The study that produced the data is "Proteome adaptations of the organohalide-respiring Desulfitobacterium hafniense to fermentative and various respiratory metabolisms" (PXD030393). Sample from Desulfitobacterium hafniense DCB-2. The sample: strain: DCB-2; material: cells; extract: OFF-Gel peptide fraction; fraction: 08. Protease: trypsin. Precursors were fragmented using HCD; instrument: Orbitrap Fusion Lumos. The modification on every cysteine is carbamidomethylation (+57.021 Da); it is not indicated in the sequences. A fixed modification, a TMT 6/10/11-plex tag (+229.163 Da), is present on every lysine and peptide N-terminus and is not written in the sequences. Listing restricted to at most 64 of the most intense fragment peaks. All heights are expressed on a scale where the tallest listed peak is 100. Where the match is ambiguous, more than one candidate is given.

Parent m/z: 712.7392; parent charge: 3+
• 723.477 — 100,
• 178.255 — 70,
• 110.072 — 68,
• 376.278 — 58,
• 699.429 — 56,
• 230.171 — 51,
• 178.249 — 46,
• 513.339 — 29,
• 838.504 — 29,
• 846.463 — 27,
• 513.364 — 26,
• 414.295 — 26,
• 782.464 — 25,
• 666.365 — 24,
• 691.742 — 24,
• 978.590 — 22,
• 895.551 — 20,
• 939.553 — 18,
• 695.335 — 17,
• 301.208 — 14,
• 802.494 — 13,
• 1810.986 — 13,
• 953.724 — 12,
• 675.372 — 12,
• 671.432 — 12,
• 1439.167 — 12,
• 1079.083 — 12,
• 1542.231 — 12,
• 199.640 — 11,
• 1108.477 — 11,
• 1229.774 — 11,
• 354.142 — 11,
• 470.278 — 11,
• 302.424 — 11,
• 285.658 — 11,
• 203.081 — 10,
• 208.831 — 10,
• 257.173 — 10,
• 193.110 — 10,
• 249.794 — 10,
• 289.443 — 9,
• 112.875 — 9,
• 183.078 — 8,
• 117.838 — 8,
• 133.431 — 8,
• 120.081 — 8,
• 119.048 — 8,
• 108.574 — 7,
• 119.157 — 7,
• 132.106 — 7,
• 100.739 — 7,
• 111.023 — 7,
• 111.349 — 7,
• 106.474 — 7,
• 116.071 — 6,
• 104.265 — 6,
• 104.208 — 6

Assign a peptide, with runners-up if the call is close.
{"ALVGEM[Oxidation]LTHTDPLHK": "99%"}

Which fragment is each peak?
immonium H: 110.072
cleaved tag: 230.171
y2++: 257.173
b1: 301.208
int HTD: 354.142
y1: 376.278
b2: 414.295
y6++: 470.278
y2: 513.339
b3: 513.364
a5: 671.432
b5: 699.429
y4: 723.477
b6-CH4SO: 782.464
y5: 838.504
b6: 846.463
b7-CH4SO: 895.551
y6: 939.553

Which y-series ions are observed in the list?
y1, y2, y4, y5 and y6.